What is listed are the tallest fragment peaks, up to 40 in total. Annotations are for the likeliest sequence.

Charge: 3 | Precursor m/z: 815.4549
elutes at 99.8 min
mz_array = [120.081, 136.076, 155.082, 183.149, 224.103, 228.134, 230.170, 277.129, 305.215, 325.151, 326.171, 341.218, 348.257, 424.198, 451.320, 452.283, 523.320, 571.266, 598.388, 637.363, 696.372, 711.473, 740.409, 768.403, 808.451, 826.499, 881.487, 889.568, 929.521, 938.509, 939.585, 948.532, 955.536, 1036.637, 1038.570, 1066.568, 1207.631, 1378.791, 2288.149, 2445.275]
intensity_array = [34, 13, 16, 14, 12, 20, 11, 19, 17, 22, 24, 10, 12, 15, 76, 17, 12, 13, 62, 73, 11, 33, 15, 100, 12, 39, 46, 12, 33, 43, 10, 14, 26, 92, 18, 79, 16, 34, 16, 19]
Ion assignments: y1 +K(tmtpro) (451.320); y2 +F (598.388); y3 +L (711.473); y4 +D (826.499); y5 +L (939.585); y6 +P (1036.637); y10 (1378.791); b1 +(tmtpro)-F (452.283); b2 +A (523.320); b3 +N (637.363); b4 +M (768.403); b5 +L (881.487); b6 +G (938.509); b7 +Q (1066.568); a4 (740.409); a7 (1038.570); internal-PG (155.082); internal-PLD (326.171); Imm-F (120.081); tag ion (305.215)
Best hit: (tmtpro)-FANMLGQPGSTPLDLFK(tmtpro)
Probability: 0.99
Not ruled out: none found
Molecular formula: C100[13C]14H180N22[15N]4O30S | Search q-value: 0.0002 | Source protein: Pre-mRNA processing factor 40 homolog B (Prpf40b, A0ABK0M0G0) | Protein positions: 589-605 | Taxon: Rattus norvegicus | Observed mass: 2443.343 Da

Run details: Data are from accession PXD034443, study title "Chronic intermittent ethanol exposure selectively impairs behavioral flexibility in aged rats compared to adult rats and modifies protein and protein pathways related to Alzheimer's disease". The analysed material came from Rattus norvegicus. Conditions of this sample: material: hippocampus; time: aged (70 weeks old at start); tmt mix: ethanol gavage and water gavage rats; fraction: 23. The protease here was trypsin. What were the spectra measured on? Q Exactive HF.